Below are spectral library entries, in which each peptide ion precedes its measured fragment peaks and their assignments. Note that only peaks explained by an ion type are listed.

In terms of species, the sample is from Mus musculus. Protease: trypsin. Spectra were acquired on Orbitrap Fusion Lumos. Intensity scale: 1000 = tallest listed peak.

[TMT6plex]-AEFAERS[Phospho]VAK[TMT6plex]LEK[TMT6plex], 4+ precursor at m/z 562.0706
	120.081	26 Imm-F
	230.170	253 intact tag
	376.276	151 y1
	430.250	66 b2
	467.253	69 b6^2
	488.333	37 y4^2
	501.764	77 b7-98^2
	505.319	41 y2
	523.853	129 y5^2
	537.575	686 precursor-98^4
	537.826	1000 precursor-98^4 isotope
	557.817	51 precursor-17^4
	573.387	131 y6^2
	577.319	62 b3
	607.897	118 y7-98^2
	618.403	58 y3
	648.356	72 b4
	777.398	64 b5
Probability: 0.99

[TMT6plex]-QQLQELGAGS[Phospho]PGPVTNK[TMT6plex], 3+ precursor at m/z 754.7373
	155.082	61 PG internal
	169.134	191 PV-28 internal
	197.128	96 PV internal
	230.170	454 intact tag
	258.109	63 QE internal
	358.229	138 b1
	376.276	279 y1
	394.248	223 y5^2
	471.285	224 y7^2
	486.288	338 b2
	490.319	390 y2
	534.306	149 y9-98^2
	571.377	64 a3
	591.367	1000 y3
	599.371	356 b3
	690.435	179 y4
	699.436	59 a4
	727.430	371 b4
	787.488	579 y5
	828.479	119 a5
	844.509	586 y6
	856.472	769 b5
	941.562	184 y7
	969.556	311 b6
	1026.578	371 b7
	1067.605	98 y9-98
	1097.615	303 b8
	1195.661	69 y11-98
	1196.666	70 y11-98 isotope
	1223.657	153 b10-98
Probability: 0.99

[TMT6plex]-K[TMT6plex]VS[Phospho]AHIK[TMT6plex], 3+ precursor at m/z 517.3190
	110.071	16 Imm-H
	230.170	91 intact tag
	294.218	33 b1^2
	313.713	19 y3^2
	343.752	25 b2^2
	376.276	86 y1
	378.263	63 b3-98^2
	413.781	28 b4-98^2
	482.311	77 b5-98^2
	484.660	1000 precursor-98^3
	489.360	84 y2
	538.852	19 b6-98^2
	587.428	13 b1
	626.418	30 y3
	697.456	20 y4
	766.477	29 y5-98
	865.545	16 y6-98
Probability: 0.99

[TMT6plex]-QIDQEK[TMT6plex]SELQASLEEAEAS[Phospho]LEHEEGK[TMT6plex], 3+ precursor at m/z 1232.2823
	110.071	174 Imm-H
	230.170	1000 intact tag
	272.124	73 AEA internal
	376.276	257 y1
	414.724	136 y5^2
	433.297	355 y2
	562.340	280 y3
	605.817	118 y9-98^2
	673.371	99 y4-18
	691.382	390 y4
	705.857	94 y11-98^2
	706.356	98 y11-98^2 isotope
	828.442	485 y5
	908.490	457 b12^2
	908.991	691 b12^2 isotope
	939.476	82 y6-18
	956.528	83 b13-17^2
	957.483	151 y6
	965.033	164 b13^2
	1029.553	192 b14^2
	1030.055	285 b14^2 isotope
	1070.565	103 y7
	1094.076	159 b15^2
	1129.595	78 b16^2
	1130.092	185 b16^2 isotope
	1139.590	194 y8-98
	1210.628	115 y9-98
	1339.666	72 y10-98
Probability: 0.98

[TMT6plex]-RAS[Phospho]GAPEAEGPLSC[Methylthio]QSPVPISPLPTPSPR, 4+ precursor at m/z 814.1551
	157.097	52 SP-28 internal
	183.149	424 PL-28 internal
	185.092	72 SP internal
	211.144	207 PL internal
	255.145	56 y2-17
	272.172	48 y2
	280.166	128 PLS-18 internal
	298.176	318 PLS internal
	327.682	67 y6^2
	365.095	51 SC[Methylthio]Q internal
	376.687	129 b5^2
	439.230	53 y4-17
	456.257	202 y4
	476.266	85 y9^2
	489.735	108 b7^2
	525.253	115 b8^2
	526.331	148 b3-98
	540.786	75 b9-98^2
	569.297	157 b10-98^2
	581.336	126 y11^2
	589.775	214 b9^2
	609.280	55 b10-18^2
	617.823	70 b11-98^2
	618.285	491 b10^2
	654.358	611 y6
	654.387	53 b5-98
	666.812	84 b11^2
	674.366	103 b12-98^2
	717.882	88 b13-98^2
	723.354	228 b12^2
	724.367	61 a5
	752.366	249 b5
	757.865	261 b13-18^2
	766.870	61 b13^2
	767.442	68 y7
	792.379	56 b14-98^2
	832.364	65 b14-18^2
	856.409	146 b15-98^2
	864.495	770 y8
	899.925	151 b16-98^2
	905.398	117 b15^2
	939.908	289 b16-18^2
	948.914	67 b16^2
	951.526	698 y9
	978.461	60 b7
	997.985	109 b18-98^2
	1046.974	96 b18^2
	1064.611	120 y10
	1080.565	82 b9-98
	1137.584	61 b10-98
	1161.663	1000 y11
	1178.541	71 b9
	1357.784	190 y13
Probability: 0.99